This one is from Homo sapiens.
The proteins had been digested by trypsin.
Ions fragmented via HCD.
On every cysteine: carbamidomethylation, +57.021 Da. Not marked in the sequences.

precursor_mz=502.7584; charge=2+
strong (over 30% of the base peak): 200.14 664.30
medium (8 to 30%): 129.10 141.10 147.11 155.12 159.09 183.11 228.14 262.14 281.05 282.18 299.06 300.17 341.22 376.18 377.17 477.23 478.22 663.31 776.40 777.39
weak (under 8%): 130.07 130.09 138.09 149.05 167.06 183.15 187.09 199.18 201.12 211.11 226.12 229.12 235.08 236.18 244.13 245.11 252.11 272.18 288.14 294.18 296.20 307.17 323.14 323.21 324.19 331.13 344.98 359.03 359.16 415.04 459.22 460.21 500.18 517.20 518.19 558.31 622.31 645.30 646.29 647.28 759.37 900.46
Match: NLIWTN(+0.98)DK
Estimated confidence: 95%
Mods: deamidation on N6 | Matched intensity: 59% | Cleavages seen: 6 of 7 | Protein match: Synaptotagmin-12 (SYT12, Q8IV01) | Species: Homo sapiens | Measured neutral mass: 1003.502 Da | Order not shown by the fragments: N1-L2
Fragment assignments:
y1 147.11
y2 262.14
y3 377.17
y4 478.22
y5 664.30
y6 777.39
b2 228.14
b3 341.22
y1-H2O 129.10
y1-NH3 130.09
y2-H2O 244.13
y2-NH3 245.11
y3-H2O 359.16
y4-H2O 460.21
y5-H2O 646.29
y6-H2O 759.37
b2-NH3 211.11
b3-H2O 323.21
b3-NH3 324.19
a2 200.14
internal IW-CO 272.18
internal WT 288.14
internal IW 300.17
internal WTN(+0.98)D 518.19
immonium W 159.09